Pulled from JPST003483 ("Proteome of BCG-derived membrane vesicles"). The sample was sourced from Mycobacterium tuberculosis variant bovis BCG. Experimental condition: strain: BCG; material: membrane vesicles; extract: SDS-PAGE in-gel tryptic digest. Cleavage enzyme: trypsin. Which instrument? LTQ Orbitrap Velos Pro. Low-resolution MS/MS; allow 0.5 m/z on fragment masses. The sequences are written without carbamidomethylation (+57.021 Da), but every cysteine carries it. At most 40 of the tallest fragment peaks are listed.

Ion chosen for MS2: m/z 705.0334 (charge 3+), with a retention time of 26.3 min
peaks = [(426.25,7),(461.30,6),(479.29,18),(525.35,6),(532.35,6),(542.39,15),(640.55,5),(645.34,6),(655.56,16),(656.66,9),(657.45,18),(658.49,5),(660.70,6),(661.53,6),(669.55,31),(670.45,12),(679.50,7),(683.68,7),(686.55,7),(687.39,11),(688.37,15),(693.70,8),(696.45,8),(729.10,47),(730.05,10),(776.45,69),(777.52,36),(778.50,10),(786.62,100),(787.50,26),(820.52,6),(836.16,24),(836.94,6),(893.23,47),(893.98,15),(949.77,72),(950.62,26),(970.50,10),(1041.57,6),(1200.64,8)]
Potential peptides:
- SKLNVN[Deamidated]GSSLAAGHPFAATGGR, high
Mods: deamidation on N6
Mass error: +3.4 ppm
Explained intensity: 72%
Bond coverage: 12 of 21
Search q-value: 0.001
Fragment matches: b4-NH3 (426.25), y5 (461.30), b15+++ (479.29), b5-NH3 (525.35), y6 (532.35), b5 (542.39), b6 (657.45), b6 isotope (658.49), b14++ (669.55), y7 (679.50), b7-H2O (696.45), y16++ (729.10), y8 (776.45), y8 isotope (777.52), y17++ (786.62), y18++ (836.16), y19++ (893.23), y20++ (949.77), y10 (970.50), y11 (1041.57), b13 (1200.64)